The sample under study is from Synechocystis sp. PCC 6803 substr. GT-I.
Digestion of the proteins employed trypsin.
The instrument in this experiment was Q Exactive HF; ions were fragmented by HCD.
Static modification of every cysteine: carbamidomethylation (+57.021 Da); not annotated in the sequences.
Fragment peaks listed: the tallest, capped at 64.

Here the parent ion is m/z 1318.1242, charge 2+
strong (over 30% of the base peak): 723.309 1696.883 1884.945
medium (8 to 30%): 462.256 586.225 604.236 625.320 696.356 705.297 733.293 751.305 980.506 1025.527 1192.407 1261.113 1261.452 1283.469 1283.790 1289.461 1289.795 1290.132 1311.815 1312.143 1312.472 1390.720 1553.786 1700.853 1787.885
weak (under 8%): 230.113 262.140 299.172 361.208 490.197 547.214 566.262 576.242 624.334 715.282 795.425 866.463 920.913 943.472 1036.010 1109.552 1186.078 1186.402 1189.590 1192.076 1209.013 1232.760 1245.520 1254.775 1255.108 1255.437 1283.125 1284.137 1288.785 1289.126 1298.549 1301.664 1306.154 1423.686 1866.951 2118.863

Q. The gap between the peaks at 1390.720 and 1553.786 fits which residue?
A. A gap of 163.066 fits tyrosine (Y), residue mass 163.063.

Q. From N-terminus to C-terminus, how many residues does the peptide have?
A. The peptide has 24 residues.

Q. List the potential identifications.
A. FN[Deamidated]SGTGWPSFYAPLENAVAYTVDK
Confidence: 0.95

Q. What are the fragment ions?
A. 262.140: y2, 361.208: y3, 462.256: y4, 625.320: y5, 696.356: y6, 795.425: y7, 866.463: y8, 980.506: y9, 1109.552: y10, 1390.720: y13, 1553.786: y14, 1700.853: y15, 1787.885: y16, 1884.945: y17, 1036.010: y18++, 751.305: b7, 1245.520: b11, 1301.664: y12-H2O, 490.197: b5-H2O, 547.214: b6-H2O, 733.293: b7-H2O, 1298.549: b12-H2O, 723.309: a7, 566.262: PSFYA internal, 624.334: PLENAV internal

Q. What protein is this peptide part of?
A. peptide-methionine (R)-S-oxide reductase (sll1680, P72779), residues 108 to 131.

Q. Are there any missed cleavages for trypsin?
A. There are none.